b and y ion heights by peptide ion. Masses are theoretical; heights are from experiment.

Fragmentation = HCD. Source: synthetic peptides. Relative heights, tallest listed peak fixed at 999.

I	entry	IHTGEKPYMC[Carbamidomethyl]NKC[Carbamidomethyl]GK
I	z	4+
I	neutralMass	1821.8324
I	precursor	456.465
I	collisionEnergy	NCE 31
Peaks
'147.11' '146' [y1]
'204.13' '208' [y2]
'246.63' '52' [y4 2+]
'251.15' '999' [b2]
'352.20' '104' [b3]
'364.16' '448' [y3]
'383.67' '73' [y6 2+]
'386.50' '552' [y9 3+]
'429.20' '42' [y10 3+]
'449.19' '146' [y7 2+]
'463.74' '42' [b8 2+]
'487.23' '31' [b12 3+]
'491.22' '114' [y12 3+]
'492.26' '239' [y4]
'524.90' '572' [y13 3+]
'530.72' '375' [y8 2+]
'538.26' '250' [b5]
'559.58' '42' [b14 3+]
'570.59' '406' [y14 3+]
'579.25' '989' [y9 2+]
'606.30' '135' [y5]
'643.30' '73' [y10 2+]
'666.36' '42' [b6]
'736.33' '250' [y12 2+]
'766.33' '250' [y6]
'786.85' '62' [y13 2+]
'897.37' '250' [y7]
'1060.44' '114' [y8]
'1157.49' '94' [y9]

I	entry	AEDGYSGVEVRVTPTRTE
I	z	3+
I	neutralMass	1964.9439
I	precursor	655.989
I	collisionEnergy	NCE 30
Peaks
'148.06' '50' [y1]
'201.09' '270' [b2]
'249.11' '10' [y2]
'316.11' '70' [b3]
'373.14' '30' [b4]
'480.27' '20' [y8 2+]
'529.80' '80' [y9 2+]
'536.20' '20' [b5]
'594.32' '70' [y10 2+]
'603.31' '40' [y5]
'643.86' '30' [y11 2+]
'672.37' '310' [y12 2+]
'704.36' '30' [y6]
'715.88' '769' [y13 2+]
'797.42' '170' [y14 2+]
'803.43' '20' [y7]
'825.93' '460' [y15 2+]
'883.44' '999' [y16 2+]
'947.96' '30' [y17 2+]

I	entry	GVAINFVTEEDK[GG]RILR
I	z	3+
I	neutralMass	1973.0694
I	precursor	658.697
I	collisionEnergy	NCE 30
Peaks
'157.10' '170' [b2]
'175.12' '40' [y1]
'228.13' '270' [b3]
'341.22' '30' [b4]
'400.27' '60' [y5 2+]
'457.78' '20' [y6 2+]
'522.30' '20' [y7 2+]
'586.82' '30' [y8 2+]
'602.33' '10' [b6]
'637.35' '200' [y9 2+]
'686.88' '250' [y10 2+]
'760.41' '350' [y11 2+]
'799.53' '20' [y5]
'817.44' '999' [y12 2+]
'873.98' '340' [y13 2+]
'900.49' '20' [b15 2+]
'909.50' '659' [y14 2+]

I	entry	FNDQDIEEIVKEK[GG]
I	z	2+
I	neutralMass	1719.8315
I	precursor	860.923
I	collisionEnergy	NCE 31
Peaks
'261.16' '290' [y1]
'262.12' '320' [b2]
'377.15' '280' [b3]
'390.20' '200' [y2]
'505.20' '100' [b4]
'518.29' '999' [y3]
'617.36' '589' [y4]
'620.23' '310' [b5]
'672.85' '20' [y10 2+]
'730.45' '290' [y5]
'733.32' '60' [b6]
'787.39' '40' [y12 2+]
'859.49' '330' [y6]
'862.36' '50' [b7]
'988.53' '649' [y7]
'991.40' '70' [b8]
'1101.61' '250' [y8]
'1104.48' '50' [b9]
'1203.55' '20' [b10]
'1216.64' '310' [y9]
'1344.70' '60' [y10]
'1459.73' '130' [y11]
'1460.69' '120' [b12]

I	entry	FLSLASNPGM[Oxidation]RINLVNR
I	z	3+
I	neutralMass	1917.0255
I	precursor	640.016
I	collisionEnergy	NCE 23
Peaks
'261.16' '210' [b2]
'348.19' '70' [b3]
'461.28' '10' [b4]
'532.31' '20' [b5]
'593.33' '110' [y10 2+]
'650.35' '60' [y11 2+]
'693.87' '240' [y12 2+]
'729.39' '330' [y13 2+]
'785.93' '160' [y14 2+]
'829.44' '999' [y15 2+]
'830.44' '400' [b8]
'885.99' '30' [y16 2+]